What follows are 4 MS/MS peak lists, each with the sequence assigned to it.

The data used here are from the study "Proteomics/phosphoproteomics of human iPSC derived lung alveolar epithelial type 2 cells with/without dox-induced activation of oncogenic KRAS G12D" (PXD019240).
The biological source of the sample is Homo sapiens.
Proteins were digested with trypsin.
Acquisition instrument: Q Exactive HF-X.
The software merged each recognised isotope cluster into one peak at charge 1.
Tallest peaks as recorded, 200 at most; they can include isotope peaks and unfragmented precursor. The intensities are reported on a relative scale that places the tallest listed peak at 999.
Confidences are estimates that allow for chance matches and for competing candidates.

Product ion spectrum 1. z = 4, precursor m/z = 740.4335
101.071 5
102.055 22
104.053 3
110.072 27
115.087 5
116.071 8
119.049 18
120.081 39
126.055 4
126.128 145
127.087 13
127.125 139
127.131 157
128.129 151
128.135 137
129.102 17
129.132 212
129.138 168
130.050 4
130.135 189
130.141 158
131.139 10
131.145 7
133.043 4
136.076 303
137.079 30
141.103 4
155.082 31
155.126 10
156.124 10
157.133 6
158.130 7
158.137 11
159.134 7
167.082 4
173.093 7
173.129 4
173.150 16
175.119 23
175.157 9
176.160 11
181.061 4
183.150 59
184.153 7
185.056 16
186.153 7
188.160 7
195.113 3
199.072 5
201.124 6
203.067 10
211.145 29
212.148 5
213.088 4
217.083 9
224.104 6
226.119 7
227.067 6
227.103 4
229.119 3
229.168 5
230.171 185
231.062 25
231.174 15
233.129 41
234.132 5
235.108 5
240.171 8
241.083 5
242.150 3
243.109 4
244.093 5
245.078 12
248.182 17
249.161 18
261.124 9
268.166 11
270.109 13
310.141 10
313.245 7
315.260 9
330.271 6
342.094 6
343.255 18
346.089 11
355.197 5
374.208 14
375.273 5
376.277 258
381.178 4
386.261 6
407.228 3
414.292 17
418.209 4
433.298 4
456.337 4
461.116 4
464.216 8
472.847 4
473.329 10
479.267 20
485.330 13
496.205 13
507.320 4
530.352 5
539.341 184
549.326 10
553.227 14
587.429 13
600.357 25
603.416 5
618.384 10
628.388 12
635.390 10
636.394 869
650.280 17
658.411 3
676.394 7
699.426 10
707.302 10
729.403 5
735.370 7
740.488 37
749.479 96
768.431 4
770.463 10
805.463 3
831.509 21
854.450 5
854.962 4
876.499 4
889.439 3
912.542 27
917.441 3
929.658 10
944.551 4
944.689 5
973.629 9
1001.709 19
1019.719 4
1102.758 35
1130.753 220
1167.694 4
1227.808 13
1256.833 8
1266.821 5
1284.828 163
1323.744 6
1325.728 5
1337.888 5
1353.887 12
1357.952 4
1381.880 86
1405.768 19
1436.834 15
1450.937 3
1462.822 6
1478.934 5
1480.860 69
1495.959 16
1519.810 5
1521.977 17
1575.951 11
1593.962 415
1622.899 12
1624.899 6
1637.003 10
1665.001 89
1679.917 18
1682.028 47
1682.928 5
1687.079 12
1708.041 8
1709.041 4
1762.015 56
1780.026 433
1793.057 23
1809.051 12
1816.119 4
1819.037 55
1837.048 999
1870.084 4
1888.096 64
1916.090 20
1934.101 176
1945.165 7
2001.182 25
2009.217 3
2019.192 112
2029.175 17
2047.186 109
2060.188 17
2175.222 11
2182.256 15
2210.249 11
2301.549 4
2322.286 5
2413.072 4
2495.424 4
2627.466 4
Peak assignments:
  102.055 immonium E
  126.128 reporter ion
  127.087 internal-PG-CO
  127.125 reporter ion
  127.131 reporter ion
  128.129 reporter ion
  128.135 reporter ion
  129.132 reporter ion
  129.138 reporter ion
  130.135 reporter ion
  130.141 reporter ion
  131.139 reporter ion
  131.145 reporter ion
  136.076 immonium Y
  137.079 immonium Y isotope
  155.082 internal-PG
  183.150 internal-PL-CO
  184.153 internal-PL-CO isotope
  195.113 internal-PP
  211.145 internal-PL
  212.148 internal-PL isotope
  213.088 internal-PD
  227.103 internal-EP
  230.171 cleaved tag
  231.174 cleaved tag isotope
  233.129 internal-PY-CO
  234.132 internal-PY-CO isotope
  244.093 internal-ADG
  261.124 internal-PY
  268.166 internal-GPL
  270.109 internal-DGP
  310.141 internal-PPD
  374.208 internal-PLY
  376.277 y1
  381.178 internal-EPGP
  464.216 internal-PGPPD
  472.847 b2++
  496.205 internal-PPDAD
  539.341 y2
  553.227 internal-PPDADG
  587.429 b1
  618.384 y3-H2O
  636.394 y3
  749.479 y4
  912.542 y5
  944.689 b2
  1001.709 b3
  1102.758 a4
  1130.753 b4
  1227.808 b5
  1256.833 a6
  1266.821 b6-H2O
  1284.828 b6
  1353.887 a7
  1381.880 b7
  1450.937 a8
  1478.934 b8
  1575.951 b9-H2O
  1593.962 b9
  1637.003 a10
  1665.001 b10
  1762.015 b11-H2O
  1780.026 b11
  1809.051 a12
  1819.037 b12-H2O
  1837.048 b12
  1916.090 b13-H2O
  1934.101 b13
  2019.192 a14
  2029.175 b14-H2O
  2047.186 b14
  2182.256 a15
  2210.249 b15
Likeliest peptide: (tmt)-K(tmt)K(tmt)GEPGPPDADGPLYLPYK(tmt)
Assignment confidence: almost certain
PTMs: a TMT 6/10/11-plex tag on the N-terminus, a TMT 6/10/11-plex tag on K1, a TMT 6/10/11-plex tag on K2 and a TMT 6/10/11-plex tag on K19
Elemental formula: C127[13C]16H224N26[15N]4O36
Monoisotopic mass: 2957.7038 Da
Precursor mass error: +0.4 ppm
Share of listed intensity explained: 84%
From protein: Ribosome-binding protein 1 (RRBP1, Q9P2E9)
Neutral mass: 2957.705 Da

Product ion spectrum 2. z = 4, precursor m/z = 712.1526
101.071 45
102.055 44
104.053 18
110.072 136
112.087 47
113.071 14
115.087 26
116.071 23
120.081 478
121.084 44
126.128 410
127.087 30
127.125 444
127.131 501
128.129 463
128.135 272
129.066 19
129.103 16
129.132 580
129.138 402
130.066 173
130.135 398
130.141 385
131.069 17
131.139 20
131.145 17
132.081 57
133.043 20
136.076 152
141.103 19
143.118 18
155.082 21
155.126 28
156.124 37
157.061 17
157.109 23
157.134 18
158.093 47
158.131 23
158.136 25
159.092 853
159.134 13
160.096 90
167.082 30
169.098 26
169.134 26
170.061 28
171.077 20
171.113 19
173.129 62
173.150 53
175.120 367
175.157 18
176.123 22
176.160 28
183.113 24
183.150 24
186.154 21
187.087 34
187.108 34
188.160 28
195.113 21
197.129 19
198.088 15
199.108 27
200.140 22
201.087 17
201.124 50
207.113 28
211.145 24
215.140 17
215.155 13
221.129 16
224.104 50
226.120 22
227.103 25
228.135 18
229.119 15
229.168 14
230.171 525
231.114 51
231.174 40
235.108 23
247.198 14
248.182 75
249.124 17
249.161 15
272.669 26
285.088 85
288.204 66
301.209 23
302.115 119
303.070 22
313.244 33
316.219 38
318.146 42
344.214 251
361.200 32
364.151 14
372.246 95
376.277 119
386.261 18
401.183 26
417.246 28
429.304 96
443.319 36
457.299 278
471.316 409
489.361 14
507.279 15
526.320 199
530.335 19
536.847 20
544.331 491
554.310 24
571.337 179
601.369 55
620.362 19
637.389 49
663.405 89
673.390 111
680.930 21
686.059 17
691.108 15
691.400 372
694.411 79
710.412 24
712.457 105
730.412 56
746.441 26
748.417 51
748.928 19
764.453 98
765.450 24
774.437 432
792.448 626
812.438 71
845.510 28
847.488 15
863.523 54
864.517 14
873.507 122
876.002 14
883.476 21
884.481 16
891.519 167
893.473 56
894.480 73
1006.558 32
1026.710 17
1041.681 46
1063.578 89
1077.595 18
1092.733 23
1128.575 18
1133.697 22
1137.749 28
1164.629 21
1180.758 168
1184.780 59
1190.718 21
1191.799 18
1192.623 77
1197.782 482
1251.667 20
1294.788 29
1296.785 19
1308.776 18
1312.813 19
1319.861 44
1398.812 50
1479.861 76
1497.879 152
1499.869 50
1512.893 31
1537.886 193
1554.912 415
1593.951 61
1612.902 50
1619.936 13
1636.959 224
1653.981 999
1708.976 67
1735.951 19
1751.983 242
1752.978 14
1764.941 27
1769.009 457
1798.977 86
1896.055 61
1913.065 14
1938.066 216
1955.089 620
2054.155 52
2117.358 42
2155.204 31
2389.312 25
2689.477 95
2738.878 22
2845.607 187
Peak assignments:
  101.071 immonium Q
  112.087 immonium R-NH3
  120.081 immonium F
  121.084 immonium F isotope
  126.128 reporter ion
  127.125 reporter ion
  127.131 reporter ion
  128.129 reporter ion
  128.135 reporter ion
  129.132 reporter ion
  129.138 reporter ion
  130.135 reporter ion
  130.141 reporter ion
  131.139 reporter ion
  131.145 reporter ion
  157.109 y1-H2O
  158.093 y1-NH3
  159.092 immonium W
  160.096 immonium W isotope
  173.129 internal-IS-CO
  175.120 y1
  176.123 y1 isotope
  183.113 internal-IS-H2O
  183.150 internal-PL-CO
  201.124 internal-IS
  207.113 internal-SF-CO
  211.145 internal-PL
  221.129 internal-FT-CO
  230.171 cleaved tag
  231.114 internal-FT-H2O
  231.174 cleaved tag isotope
  235.108 internal-SF
  249.124 internal-FT
  302.115 internal-WD
  316.219 a1
  344.214 b1
  361.200 y2
  401.183 internal-VWD
  429.304 a2
  457.299 b2
  526.320 b3-H2O
  544.331 b3
  554.310 y4-NH3
  571.337 y4
  663.405 a4
  673.390 b4-H2O
  691.400 b4
  710.412 y5-NH3
  764.453 a5
  765.450 a5 isotope
  774.437 b5-H2O
  792.448 b5
  863.523 a6
  873.507 b6-H2O
  876.002 y13-H2O++
  891.519 b6
  1077.595 b7
  1164.629 a8
  1180.758 y7-NH3
  1192.623 b8
  1197.782 y7
  1294.788 y8-H2O
  1312.813 y8
  1497.879 y10
  1537.886 y11-NH3
  1554.912 y11
  1636.959 y12-NH3
  1653.981 y12
  1751.983 y13-NH3
  1752.978 y13-NH3 isotope
  1769.009 y13
  1938.066 y14-NH3
  1955.089 y14
  2054.155 y15
  2155.204 y16
  2389.312 y18
  2845.607 precursor
Likeliest peptide: (tmt)-NISFTVWDVGGQDK(tmt)IRPLWR
Assignment confidence: almost certain
PTMs: a TMT 6/10/11-plex tag on the N-terminus and a TMT 6/10/11-plex tag on K14
Elemental formula: C126[13C]8H207N33[15N]2O33
Monoisotopic mass: 2844.5805 Da
Precursor mass error: +0.3 ppm
Share of listed intensity explained: 76%
Neutral mass: 2844.581 Da

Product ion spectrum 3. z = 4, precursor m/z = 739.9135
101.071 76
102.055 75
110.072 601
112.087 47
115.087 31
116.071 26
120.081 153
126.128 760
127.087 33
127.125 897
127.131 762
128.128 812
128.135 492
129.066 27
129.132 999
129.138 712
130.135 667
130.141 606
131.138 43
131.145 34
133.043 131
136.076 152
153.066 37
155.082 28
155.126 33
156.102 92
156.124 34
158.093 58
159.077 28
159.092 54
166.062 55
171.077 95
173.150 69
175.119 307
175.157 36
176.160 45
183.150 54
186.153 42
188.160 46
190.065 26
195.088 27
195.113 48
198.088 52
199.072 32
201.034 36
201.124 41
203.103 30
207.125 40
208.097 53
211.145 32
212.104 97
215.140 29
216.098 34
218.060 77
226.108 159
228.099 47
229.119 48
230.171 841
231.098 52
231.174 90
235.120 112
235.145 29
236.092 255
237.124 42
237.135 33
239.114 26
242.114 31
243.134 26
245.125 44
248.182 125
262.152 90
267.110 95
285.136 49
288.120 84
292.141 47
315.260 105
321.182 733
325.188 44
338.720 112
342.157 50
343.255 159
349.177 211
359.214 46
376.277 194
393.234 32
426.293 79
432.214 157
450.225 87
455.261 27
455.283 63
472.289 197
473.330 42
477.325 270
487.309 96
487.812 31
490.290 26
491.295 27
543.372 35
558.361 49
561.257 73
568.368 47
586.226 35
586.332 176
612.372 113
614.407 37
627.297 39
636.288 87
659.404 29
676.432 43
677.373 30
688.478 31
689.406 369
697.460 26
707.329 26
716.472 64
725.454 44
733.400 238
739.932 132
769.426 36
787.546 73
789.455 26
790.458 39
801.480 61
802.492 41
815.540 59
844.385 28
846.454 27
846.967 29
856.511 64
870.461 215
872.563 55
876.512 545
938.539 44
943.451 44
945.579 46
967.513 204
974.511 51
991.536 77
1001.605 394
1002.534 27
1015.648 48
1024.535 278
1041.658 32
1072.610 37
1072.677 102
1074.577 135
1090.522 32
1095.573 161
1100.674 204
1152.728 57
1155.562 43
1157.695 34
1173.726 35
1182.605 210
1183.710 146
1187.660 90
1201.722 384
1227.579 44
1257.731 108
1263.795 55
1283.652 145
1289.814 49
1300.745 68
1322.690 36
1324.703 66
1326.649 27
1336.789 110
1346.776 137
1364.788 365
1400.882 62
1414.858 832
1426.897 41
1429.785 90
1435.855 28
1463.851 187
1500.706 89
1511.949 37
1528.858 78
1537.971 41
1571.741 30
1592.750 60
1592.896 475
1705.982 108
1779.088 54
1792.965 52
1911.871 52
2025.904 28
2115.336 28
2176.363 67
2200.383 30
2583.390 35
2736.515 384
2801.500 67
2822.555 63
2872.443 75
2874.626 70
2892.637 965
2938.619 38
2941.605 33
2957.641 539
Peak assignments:
  102.055 immonium E
  112.087 immonium R-NH3
  126.128 reporter ion
  127.125 reporter ion
  127.131 reporter ion
  128.128 reporter ion
  128.135 reporter ion
  129.132 reporter ion
  129.138 reporter ion
  130.135 reporter ion
  130.141 reporter ion
  131.138 reporter ion
  131.145 reporter ion
  136.076 immonium Y
  158.093 y1-NH3
  175.119 y1
  230.171 cleaved tag
  231.174 cleaved tag isotope
  245.125 y2-NH3
  262.152 y2
  338.720 y4++
  359.214 b1
  659.404 y4-NH3
  676.432 y4
  688.478 a2
  716.472 b2
  787.546 a3
  815.540 b3
  872.563 b4
  876.512 y6
  974.511 y7-NH3
  991.536 y7
  1001.605 b5
  1072.677 a6
  1074.577 y8-CH4SO
  1100.674 b6
  1173.726 a7
  1183.710 b7-H2O
  1187.660 y9-CH4SO
  1201.722 b7
  1300.745 y10-CH4SO
  1336.789 a8
  1346.776 b8-H2O
  1364.788 b8
  1429.785 y11-CH4SO
  1435.855 a9
  1463.851 b9
  1528.858 y12-CH4SO
  1592.896 b10
  1705.982 b11
  1792.965 y14-CH4SO
Likeliest peptide: (tmt)-EK(tmt)VGEVTYVELLM(ox)DAEGK(tmt)SR
Assignment confidence: almost certain
PTMs: a TMT 6/10/11-plex tag on the N-terminus, a TMT 6/10/11-plex tag on K2, oxidation on M13 and a TMT 6/10/11-plex tag on K18
Elemental formula: C121[13C]12H221N28[15N]3O41S
Monoisotopic mass: 2955.6196 Da
Precursor mass error: +1.8 ppm
Share of listed intensity explained: 48%
From protein: Heterogeneous nuclear ribonucleoprotein M (HNRNPM, P52272)
Neutral mass: 2955.625 Da

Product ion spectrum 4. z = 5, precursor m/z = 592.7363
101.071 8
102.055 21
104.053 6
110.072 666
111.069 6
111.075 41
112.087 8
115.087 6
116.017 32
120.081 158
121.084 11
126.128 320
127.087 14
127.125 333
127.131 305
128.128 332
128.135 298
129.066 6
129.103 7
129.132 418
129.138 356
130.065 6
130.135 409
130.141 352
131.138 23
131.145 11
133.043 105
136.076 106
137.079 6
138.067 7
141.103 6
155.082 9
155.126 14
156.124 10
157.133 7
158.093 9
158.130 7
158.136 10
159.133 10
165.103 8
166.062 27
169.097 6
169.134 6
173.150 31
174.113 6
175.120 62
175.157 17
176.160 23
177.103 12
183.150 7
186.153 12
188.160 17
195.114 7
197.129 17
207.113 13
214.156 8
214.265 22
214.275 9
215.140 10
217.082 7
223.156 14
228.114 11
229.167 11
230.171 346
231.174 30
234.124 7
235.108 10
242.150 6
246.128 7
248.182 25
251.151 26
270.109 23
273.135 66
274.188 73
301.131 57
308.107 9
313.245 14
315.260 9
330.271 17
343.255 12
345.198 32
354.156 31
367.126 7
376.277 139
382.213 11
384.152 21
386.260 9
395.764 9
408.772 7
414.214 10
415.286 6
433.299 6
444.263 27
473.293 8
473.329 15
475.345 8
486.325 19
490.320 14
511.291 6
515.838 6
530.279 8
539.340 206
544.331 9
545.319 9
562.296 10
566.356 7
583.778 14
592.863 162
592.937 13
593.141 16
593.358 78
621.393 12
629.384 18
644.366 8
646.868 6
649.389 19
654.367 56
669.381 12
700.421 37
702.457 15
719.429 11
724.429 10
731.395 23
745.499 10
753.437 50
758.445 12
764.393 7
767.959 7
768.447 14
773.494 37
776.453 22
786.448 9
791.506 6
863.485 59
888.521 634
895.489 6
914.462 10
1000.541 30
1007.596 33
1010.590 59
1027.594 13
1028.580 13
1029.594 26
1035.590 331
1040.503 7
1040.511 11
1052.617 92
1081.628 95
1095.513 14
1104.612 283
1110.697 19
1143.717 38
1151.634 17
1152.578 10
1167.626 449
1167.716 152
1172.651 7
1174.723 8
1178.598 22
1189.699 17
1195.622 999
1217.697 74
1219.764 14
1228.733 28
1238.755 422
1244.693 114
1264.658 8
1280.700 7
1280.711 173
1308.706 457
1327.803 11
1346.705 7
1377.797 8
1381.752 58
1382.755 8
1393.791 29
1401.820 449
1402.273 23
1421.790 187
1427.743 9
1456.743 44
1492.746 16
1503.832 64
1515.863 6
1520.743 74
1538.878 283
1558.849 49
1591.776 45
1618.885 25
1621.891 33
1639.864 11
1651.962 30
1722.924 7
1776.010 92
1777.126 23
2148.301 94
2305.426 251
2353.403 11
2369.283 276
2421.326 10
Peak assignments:
  101.071 internal-AG-CO
  110.072 immonium H
  111.075 immonium H isotope
  120.081 immonium F
  121.084 immonium F isotope
  126.128 reporter ion
  127.125 reporter ion
  127.131 reporter ion
  128.128 reporter ion
  128.135 reporter ion
  129.066 internal-AG
  129.132 reporter ion
  129.138 reporter ion
  130.135 reporter ion
  130.141 reporter ion
  131.138 reporter ion
  131.145 reporter ion
  133.043 immonium C(cam)
  136.076 immonium Y
  137.079 immonium Y isotope
  207.113 internal-YA-CO
  223.156 internal-IH-CO
  230.171 cleaved tag
  231.174 cleaved tag isotope
  235.108 internal-YA
  251.151 internal-IH
  273.135 internal-HY-CO
  301.131 internal-HY
  308.107 internal-FC(cam)
  345.198 b1
  376.277 y1
  414.214 internal-IHY
  415.286 internal-GK(tmt)
  486.325 internal-AGK(tmt)
  539.340 y2
  544.331 internal-K(tmt)AD
  629.384 internal-GK(tmt)VD
  649.389 internal-YAGK(tmt)
  654.367 y3
  702.457 b2
  745.499 a3
  753.437 y4
  773.494 b3
  888.521 b4
  1007.596 a5
  1035.590 b5
  1110.697 y5
  1167.626 a6
  1167.716 y6
  1178.598 b6-NH3
  1195.622 b6
  1238.755 y7
  1280.711 a7
  1308.706 b7
  1393.791 a8
  1401.820 y8
  1421.790 b8
  1538.878 y9
  1558.849 b9
  1651.962 y10
  2421.326 b15
Likeliest peptide: (tmt)-DK(tmt)ADFC(cam)IIHYAGK(tmt)VDYK(tmt)
Assignment confidence: almost certain
PTMs: a TMT 6/10/11-plex tag on the N-terminus, a TMT 6/10/11-plex tag on K2, carbamidomethylation on C6, a TMT 6/10/11-plex tag on K13 and a TMT 6/10/11-plex tag on K17
Elemental formula: C125[13C]16H219N27[15N]4O35S
Monoisotopic mass: 2958.6449 Da
Precursor mass error: +0.1 ppm
Share of listed intensity explained: 73%
Neutral mass: 2958.645 Da